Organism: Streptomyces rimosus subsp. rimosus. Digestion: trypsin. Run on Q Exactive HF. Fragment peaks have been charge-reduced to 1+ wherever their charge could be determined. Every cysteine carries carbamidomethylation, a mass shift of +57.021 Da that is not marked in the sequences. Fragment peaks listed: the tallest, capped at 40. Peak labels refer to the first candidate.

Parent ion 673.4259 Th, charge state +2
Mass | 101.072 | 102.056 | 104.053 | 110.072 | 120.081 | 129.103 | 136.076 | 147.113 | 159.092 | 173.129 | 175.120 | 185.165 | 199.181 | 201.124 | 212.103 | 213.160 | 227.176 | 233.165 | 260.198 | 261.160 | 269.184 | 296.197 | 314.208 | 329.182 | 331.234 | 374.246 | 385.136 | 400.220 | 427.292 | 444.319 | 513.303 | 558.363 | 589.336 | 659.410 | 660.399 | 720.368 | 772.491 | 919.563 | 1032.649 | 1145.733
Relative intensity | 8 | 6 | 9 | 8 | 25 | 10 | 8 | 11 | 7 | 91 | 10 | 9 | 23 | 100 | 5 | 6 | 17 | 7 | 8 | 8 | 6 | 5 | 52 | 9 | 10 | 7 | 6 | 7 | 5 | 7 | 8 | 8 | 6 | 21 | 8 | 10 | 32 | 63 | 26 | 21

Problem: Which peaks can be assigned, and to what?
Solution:
y1 +K 147.113
y2 +L 260.198
y3 +A 331.234
y4 +L 444.319
y5 +N 558.363
y6 +T 659.410
y7 +L 772.491
y8 +F 919.563
y9 +L 1032.649
y10 +L 1145.733
b2 +TV 201.124
b3 +L 314.208
b4 +L 427.292
y1-H2O 129.103
b3-H2O 296.197
a2 173.129
VL-CO internal 185.165
LL-CO internal 199.181
VL internal 213.160
LL internal 227.176
LF-CO internal 233.165
LF internal 261.160
LTN internal 329.182
LLF internal 374.246
TNLA internal 400.220
immonium F 120.081

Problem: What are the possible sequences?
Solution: TVLLFLTNLALK, probability 0.99

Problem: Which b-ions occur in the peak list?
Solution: b2, b3 and b4.

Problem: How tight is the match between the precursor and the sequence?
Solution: Referenced to the computed m/z of 673.4263, the error is -0.6 ppm.